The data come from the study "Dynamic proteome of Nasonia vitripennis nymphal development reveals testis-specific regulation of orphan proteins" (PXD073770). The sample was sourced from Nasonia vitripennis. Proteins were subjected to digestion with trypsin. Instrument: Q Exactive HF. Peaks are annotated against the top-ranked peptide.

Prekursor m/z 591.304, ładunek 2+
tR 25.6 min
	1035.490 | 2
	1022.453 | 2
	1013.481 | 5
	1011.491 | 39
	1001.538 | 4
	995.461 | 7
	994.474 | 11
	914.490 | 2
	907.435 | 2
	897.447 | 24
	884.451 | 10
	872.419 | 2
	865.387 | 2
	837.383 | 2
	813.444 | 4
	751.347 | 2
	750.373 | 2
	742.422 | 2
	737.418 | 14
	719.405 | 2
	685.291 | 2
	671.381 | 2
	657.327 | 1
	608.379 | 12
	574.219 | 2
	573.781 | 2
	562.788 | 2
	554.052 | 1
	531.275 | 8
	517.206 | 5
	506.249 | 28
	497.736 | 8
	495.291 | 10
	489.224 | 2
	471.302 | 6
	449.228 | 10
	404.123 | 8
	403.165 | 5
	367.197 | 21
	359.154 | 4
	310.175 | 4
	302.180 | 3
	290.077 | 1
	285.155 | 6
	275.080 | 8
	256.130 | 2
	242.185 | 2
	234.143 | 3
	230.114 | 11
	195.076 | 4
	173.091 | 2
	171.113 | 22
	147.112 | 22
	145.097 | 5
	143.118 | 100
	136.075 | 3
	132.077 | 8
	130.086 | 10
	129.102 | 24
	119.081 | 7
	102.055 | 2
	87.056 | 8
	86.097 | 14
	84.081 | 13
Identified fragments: 147.11 (y1 +K); 310.18 (y2 +Y); 367.20 (y3 +G); 495.29 (y4 +K); 608.38 (y5 +L); 737.42 (y6 +E); 897.45 (y7 +C[+57.0215]); 449.23 (y7 2+); 1011.49 (y8 +N); 506.25 (y8 2+); 562.79 (y9 2+ +I); 171.11 (b2 +GI); 285.16 (b3 +N); 872.42 (b8); 1035.49 (b9 +Y); 129.10 (y1-H2O); 130.09 (y1-NH3); 719.41 (y6-H2O); 497.74 (y8-NH3 2+); 143.12 (a2); 242.19 (int(LK)); 275.08 (int(NC[+57.0215])); 290.08 (int(C[+57.0215]E)); 403.17 (int(C[+57.0215]EL)); 404.12 (int(NC[+57.0215]E)); 517.21 (int(INC[+57.0215]E)); 84.08 (imm(K-NH3)); 86.10 (imm(L/I)); 87.06 (imm(N)); 102.06 (imm(E)); 136.08 (imm(Y))
Candidates:
1. GINC[+57.0215]ELKGYK (firm)
PTMs: carbamidomethylation on C4 | Molecular formula: C51H84N14O16S | Theoretical neutral mass: 1180.5910 Da | Matched intensity: 77% | Neutral mass: 1180.593 Da | Residues the ladder does not order: none
Probably co-isolated: TQEIGTAASTAAAEPAKR, charge 3, m/z 591.64; its peaks: 230.11 (b2); 359.15 (b3); 471.30 (y4); 671.38 (y6); 742.42 (y7); 1001.54 (y10)